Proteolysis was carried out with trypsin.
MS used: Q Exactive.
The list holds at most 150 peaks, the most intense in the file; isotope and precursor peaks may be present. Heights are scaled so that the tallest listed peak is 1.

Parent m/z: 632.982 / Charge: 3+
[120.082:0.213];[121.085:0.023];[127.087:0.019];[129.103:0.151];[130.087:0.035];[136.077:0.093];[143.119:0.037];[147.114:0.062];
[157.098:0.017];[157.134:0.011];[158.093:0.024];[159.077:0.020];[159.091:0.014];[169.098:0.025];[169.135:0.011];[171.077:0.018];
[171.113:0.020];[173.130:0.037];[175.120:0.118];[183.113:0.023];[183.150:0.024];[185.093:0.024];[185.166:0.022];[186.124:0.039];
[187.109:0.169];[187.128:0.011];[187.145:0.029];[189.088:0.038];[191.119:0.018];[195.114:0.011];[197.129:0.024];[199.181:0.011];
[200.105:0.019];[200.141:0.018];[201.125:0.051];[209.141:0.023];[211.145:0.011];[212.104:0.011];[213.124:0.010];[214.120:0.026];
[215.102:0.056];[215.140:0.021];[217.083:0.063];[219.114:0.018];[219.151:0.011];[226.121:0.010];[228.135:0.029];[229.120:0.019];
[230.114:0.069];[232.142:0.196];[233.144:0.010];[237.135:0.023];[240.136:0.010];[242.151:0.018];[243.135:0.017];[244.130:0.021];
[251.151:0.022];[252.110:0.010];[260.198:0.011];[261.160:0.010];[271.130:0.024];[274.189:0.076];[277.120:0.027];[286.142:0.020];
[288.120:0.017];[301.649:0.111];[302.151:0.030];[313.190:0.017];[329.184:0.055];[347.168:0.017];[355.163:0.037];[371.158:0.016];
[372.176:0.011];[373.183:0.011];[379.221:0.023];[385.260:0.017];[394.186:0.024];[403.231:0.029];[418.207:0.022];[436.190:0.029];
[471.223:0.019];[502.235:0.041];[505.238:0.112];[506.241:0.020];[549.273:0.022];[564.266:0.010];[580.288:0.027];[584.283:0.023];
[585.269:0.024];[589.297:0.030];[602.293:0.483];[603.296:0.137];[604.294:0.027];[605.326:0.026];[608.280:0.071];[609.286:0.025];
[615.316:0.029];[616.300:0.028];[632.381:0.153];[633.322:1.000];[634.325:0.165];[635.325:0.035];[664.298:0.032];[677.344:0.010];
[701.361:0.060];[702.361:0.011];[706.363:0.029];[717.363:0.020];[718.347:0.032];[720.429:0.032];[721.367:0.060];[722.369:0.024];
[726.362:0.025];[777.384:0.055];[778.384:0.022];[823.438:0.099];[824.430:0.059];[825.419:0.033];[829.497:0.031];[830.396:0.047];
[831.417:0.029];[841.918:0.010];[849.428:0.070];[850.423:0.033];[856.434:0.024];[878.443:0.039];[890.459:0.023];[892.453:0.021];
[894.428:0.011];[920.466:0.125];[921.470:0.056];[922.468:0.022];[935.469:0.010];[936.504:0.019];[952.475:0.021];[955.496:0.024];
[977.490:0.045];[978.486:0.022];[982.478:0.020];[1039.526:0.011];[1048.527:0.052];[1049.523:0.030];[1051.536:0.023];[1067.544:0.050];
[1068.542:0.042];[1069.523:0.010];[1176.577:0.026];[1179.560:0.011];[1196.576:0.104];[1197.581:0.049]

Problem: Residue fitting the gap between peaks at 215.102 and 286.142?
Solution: The peaks are 71.040 apart, matching alanine (A) with residue mass 71.037.

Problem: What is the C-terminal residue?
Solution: Arginine (R)

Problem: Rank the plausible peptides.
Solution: DVANAHIQAFEVPSAN[Deamidated]GR
Probability correct: 99%

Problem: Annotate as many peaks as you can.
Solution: 602.293 = y6; 120.082 = F immonium; 232.142 = y2; 187.109 = a2; 603.296 = y6 isotope; 920.466 = b9; 175.120 = y1; 505.238 = y5; 301.649 = y6++; 1196.576 = b11; 608.280 = b6; 849.428 = b8; 721.367 = b7; 701.361 = y7; 921.470 = b9 isotope; 215.102 = b2; 201.125 = internal EV-CO; 1067.544 = b10; 1197.581 = b11 isotope; 830.396 = y8; 1068.542 = b10 isotope; 143.119 = internal VA-CO; 302.151 = y6++ isotope; 831.417 = b8-H2O; 580.288 = a6; 277.120 = internal FE; 604.294 = y6 2nd isotope; 1176.577 = y11; 609.286 = b6 isotope; 158.093 = y1-NH3; 722.369 = b7 isotope; 394.186 = internal ANAH; 197.129 = internal VP; 185.093 = internal PS; 585.269 = y6-NH3; 584.283 = y6-H2O; 121.085 = F immonium isotope; 922.468 = b9 2nd isotope; 418.207 = y4; 251.151 = internal HI; 159.077 = internal SA; 171.113 = internal VA; 506.241 = y5 isotope; 286.142 = b3; 200.105 = internal QA; 471.223 = b5; 229.120 = internal EV; 219.114 = internal AF; 242.151 = internal IQ; 191.119 = internal AF-CO; 313.190 = internal IQA; 157.098 = internal PS-CO; 347.168 = y3; 371.158 = internal PSAN[Deamidated]; 169.135 = internal VP-CO; 1179.560 = b11-NH3; 702.361 = y7 isotope; 233.144 = y2 isotope; 841.918 = y16++

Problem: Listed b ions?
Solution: b2, b3, b5, b6, b7, b8, b9, b10 and b11.

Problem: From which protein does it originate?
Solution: At5g19440 (At5g19440, Q29Q34), residues 233 to 250.

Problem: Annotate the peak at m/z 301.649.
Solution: Ion y6++ is the peak at m/z 301.649: the last 6 residues (PSANGR), charge 2+.

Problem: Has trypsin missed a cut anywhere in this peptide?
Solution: The peptide contains none.